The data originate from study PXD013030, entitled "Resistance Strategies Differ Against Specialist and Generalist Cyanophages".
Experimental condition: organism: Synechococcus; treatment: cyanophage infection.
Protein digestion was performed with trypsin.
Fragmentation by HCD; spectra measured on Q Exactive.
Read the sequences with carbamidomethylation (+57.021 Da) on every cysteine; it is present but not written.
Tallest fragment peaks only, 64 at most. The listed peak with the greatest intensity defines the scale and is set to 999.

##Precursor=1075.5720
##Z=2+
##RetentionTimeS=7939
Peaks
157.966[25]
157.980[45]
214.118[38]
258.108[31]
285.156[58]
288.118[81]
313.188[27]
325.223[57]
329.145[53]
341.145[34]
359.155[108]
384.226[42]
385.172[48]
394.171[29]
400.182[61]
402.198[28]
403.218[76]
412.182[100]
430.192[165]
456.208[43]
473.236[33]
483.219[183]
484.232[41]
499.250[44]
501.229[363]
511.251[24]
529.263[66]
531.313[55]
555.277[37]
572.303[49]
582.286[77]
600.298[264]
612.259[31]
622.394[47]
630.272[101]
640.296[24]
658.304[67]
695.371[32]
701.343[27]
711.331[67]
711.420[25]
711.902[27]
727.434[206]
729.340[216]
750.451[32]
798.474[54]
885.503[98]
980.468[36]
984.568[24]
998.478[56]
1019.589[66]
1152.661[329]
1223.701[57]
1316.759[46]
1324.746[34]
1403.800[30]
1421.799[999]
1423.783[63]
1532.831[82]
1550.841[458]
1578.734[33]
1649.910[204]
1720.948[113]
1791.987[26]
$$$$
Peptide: TDAAAAVEPTAPAVSAPVKPTVS - almost certain
Specificity: one end was not made by the enzyme | Order not shown by the fragments: T1-A3, P12-A13, P17-V18, P20-S23
Peaks accounted for: y15 = 1421.80, y16 = 1550.84, b6 = 501.23, y12 = 1152.66, b7 = 600.30, b8 = 729.34, y7 = 727.43, y17 = 1649.91, b6-H2O = 483.22, b5 = 430.19, y18 = 1720.95, b4 = 359.16, b5-H2O = 412.18, y9 = 885.50, y16-H2O = 1532.83, b3 = 288.12, b7-H2O = 582.29, y4 = 403.22, b8-H2O = 711.33, int(AAAA) = 285.16, int(PVK) = 325.22, y13 = 1223.70, b11 = 998.48, y5 = 531.31, y8 = 798.47, int(DAAA) = 329.15, a7 = 572.30, int(PVKPTV) = 622.39, int(AAA) = 214.12, b11-H2O = 980.47, b4-H2O = 341.15, y14 = 1324.75, a6 = 473.24, int(DAA) = 258.11, y15-H2O = 1403.80, a5 = 402.20, a8 = 701.34, int(AAAV) = 313.19, y19 = 1791.99, y10 = 984.57